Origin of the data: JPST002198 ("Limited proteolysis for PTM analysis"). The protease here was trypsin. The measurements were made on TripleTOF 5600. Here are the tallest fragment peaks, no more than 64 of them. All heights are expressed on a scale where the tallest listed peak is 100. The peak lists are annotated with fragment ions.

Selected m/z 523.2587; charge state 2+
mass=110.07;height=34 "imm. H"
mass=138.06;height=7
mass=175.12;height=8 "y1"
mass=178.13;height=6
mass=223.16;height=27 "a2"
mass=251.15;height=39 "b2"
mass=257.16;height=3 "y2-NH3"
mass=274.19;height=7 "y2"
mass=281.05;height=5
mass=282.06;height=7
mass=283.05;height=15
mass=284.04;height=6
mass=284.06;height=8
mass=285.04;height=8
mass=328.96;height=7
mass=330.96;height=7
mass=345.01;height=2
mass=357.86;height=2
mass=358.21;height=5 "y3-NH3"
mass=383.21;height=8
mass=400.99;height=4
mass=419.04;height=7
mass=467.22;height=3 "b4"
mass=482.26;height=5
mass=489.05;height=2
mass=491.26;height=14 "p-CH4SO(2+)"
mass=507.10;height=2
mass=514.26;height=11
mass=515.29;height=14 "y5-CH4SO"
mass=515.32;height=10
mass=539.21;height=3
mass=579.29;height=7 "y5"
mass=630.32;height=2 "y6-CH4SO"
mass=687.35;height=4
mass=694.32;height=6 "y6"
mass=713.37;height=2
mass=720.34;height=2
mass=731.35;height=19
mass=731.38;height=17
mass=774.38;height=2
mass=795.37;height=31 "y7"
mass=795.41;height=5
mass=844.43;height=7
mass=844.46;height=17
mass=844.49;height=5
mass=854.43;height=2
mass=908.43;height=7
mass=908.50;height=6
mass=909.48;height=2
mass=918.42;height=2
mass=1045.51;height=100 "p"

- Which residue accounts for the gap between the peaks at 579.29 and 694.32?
  Taking the difference yields 115.03, in agreement with aspartate (D), residue mass 115.03.

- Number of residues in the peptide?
  9 residues.

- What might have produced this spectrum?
  HLTDGM[Oxidation]TVR [secure, 99%]

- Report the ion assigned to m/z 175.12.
  m/z 175.12 is identified as y1, representing the last residue (R), charge 1+.

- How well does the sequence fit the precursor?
  Error +0.6 ppm vs. calculated m/z 523.2584.

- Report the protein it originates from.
  Beta-lactamase (blaTEM-1, Q4AE67, Escherichia coli), residues 110 to 118.

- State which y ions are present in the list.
  y1, y2, y5, y6 and y7.